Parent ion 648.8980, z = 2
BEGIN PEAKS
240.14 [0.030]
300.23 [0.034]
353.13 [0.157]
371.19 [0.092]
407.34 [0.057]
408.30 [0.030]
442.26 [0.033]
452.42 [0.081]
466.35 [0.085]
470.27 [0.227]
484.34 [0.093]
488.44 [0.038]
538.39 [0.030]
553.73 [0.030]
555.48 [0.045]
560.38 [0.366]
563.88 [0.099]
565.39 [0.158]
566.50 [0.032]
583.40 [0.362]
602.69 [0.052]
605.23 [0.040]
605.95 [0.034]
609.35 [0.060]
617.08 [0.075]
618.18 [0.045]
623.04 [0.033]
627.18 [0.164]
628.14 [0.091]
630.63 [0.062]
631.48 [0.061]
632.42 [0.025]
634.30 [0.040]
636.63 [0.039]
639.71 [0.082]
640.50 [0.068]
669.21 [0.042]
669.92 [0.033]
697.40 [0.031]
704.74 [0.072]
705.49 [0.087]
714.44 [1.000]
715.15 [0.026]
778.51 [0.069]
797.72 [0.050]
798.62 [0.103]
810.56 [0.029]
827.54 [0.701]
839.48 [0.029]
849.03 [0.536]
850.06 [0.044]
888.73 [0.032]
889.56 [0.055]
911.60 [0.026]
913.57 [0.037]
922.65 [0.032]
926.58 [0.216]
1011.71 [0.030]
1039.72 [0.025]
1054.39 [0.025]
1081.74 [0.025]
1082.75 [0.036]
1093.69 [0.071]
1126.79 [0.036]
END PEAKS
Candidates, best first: {"AVSLVLPELK(+43.01)GK": "fairly high, 85%"}
Calculated monoisotopic mass: 1295.7813 Da
Mass error: +0.1 ppm
Bonds covered: 8 of 11
Order taken from the database: A1-V2, P7-E8, G11-K12
Annotation:
b3-H2O: 240.14
b4-H2O: 353.13
b4: 371.19
a5: 442.26
b5-H2O: 452.42
b5: 470.27
y4: 488.44
y10²⁺: 563.88
b6-H2O: 565.39
b6-H2O M+1: 566.50
b6: 583.40
precursor-H2O²⁺: 639.71
y6-NH3: 697.40
y6: 714.44
y7-NH3: 810.56
y7: 827.54
b9: 922.65
y8: 926.58
y9: 1039.72
b10: 1093.69
y10: 1126.79

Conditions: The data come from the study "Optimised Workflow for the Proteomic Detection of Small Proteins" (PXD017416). Species sampled: Bacillus subtilis subsp. subtilis str. 168. Sample conditions: strain: 168 trp+; material: cells; extract: Lys-C digest; method: LTQ Orbitrap Elite, CID. MS2 fragmentation method: CID. Expect fragment mass errors of up to 0.5 m/z.